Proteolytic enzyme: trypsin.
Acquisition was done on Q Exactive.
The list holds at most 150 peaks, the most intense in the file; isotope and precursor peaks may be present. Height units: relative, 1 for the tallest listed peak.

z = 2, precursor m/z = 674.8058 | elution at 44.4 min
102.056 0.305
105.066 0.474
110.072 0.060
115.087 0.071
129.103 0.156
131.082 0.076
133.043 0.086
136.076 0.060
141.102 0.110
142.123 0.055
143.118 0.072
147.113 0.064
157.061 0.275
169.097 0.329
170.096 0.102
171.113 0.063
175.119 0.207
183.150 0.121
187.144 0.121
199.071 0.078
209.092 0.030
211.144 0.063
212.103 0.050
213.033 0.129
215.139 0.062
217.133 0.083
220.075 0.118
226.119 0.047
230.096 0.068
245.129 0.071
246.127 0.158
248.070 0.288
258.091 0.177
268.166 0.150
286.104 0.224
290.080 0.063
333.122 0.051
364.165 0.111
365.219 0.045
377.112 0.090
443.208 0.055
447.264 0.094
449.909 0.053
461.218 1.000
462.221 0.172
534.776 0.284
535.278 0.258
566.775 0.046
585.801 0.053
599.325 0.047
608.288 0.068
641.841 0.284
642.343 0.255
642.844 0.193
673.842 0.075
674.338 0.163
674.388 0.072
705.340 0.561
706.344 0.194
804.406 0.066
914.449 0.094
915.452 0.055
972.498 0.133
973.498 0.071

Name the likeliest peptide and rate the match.
SC[Carbamidomethyl]EPAVPFPC[Carbamidomethyl]GK (prob. 99%)

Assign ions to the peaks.
102.056  imm(E)
129.103  y1-18
133.043  imm(C(cam))
147.113  y1
220.075  a2
248.070  b2
268.166  int(PAV)
364.165  y3
365.219  int(PAVP)
377.112  b3
443.208  y4-18
461.218  y4
462.221  y4 isotope
608.288  y5
705.340  y6
706.344  y6 isotope
804.406  y7
972.498  y9
973.498  y9 isotope

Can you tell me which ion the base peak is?
m/z 461.218 = y4; the last 4 residues (PCGK), charge 1+.